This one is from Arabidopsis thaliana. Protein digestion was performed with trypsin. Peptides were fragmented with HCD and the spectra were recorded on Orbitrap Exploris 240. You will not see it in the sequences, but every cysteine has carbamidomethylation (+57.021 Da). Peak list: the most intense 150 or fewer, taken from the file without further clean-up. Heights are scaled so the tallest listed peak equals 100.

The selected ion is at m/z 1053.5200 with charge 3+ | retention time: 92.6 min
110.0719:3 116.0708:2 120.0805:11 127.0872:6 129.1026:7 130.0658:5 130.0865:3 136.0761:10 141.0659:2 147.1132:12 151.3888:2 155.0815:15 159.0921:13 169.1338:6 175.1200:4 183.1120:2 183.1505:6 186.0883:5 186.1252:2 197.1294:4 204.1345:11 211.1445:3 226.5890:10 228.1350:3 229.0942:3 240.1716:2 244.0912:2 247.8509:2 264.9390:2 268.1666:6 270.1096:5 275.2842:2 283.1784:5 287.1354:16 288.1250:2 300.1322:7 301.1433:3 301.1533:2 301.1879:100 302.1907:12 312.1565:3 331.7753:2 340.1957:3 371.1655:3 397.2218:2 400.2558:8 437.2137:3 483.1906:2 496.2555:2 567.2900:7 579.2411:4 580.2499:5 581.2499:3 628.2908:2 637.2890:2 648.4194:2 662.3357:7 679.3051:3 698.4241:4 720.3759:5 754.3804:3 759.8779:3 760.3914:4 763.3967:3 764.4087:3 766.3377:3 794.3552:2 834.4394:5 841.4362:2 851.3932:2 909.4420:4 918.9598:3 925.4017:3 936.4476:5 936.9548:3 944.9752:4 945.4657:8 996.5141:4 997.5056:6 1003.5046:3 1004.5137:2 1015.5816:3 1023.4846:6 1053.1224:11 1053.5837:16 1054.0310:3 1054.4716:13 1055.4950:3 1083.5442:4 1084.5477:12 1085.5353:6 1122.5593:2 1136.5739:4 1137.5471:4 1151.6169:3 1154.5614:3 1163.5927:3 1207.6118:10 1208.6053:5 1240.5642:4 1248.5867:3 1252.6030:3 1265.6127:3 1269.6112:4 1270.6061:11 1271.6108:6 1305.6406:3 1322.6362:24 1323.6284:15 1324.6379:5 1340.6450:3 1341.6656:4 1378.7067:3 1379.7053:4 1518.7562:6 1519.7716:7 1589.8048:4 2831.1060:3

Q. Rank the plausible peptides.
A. {"GPIENLFDHLADPVANNAWSYATN[Deamidated]FVPGK": "very likely, 95%"}

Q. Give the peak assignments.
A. Imm-H 110.0719, Imm-F 120.0805, a2 127.0872, y1-18 129.1026, y1-17 130.0865, Imm-Y 136.0761, y1 147.1132, b2 155.0815, Imm-W 159.0921, internal-PV-28 169.1338, internal-PI-28 183.1505, internal-AN 186.0883, y2-18 186.1252, internal-PV 197.1294, y2 204.1345, internal-PI 211.1445, internal-NL 228.1350, internal-NN 229.0942, a3 240.1716, internal-EN 244.0912, b3 268.1666, y3-18 283.1784, internal-ANN 300.1322, y3 301.1879, y3 isotope 302.1907, internal-DPV 312.1565, internal-ANNA 371.1655, y4 400.2558, internal-DHLA 437.2137, internal-PVANN 496.2555, internal-PVANNA 567.2900, y12-18^2 662.3357, b7-17 754.3804, b14^2 759.8779, y7 763.3967, y8 834.4394, b17^2 909.4420, y17^2 918.9598, b18-17^2 936.4476, b18-17^2 isotope 936.9548, b18^2 944.9752, y9 997.5056, b9 1023.4846, y10 1084.5477, b10 1136.5739, b21-17^2 1154.5614, b11 1207.6118, b11 isotope 1208.6053, b23-17^2 1240.5642, y11-18 1252.6030, y11 1270.6061, y11 isotope 1271.6108, b12 1322.6362, b12 isotope 1323.6284, b12 2nd isotope 1324.6379, y12 1341.6656, b14 1518.7562, b14 isotope 1519.7716, b15 1589.8048

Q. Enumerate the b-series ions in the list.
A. b2, b3, b9, b10, b11, b12, b14, b15, b17 and b18.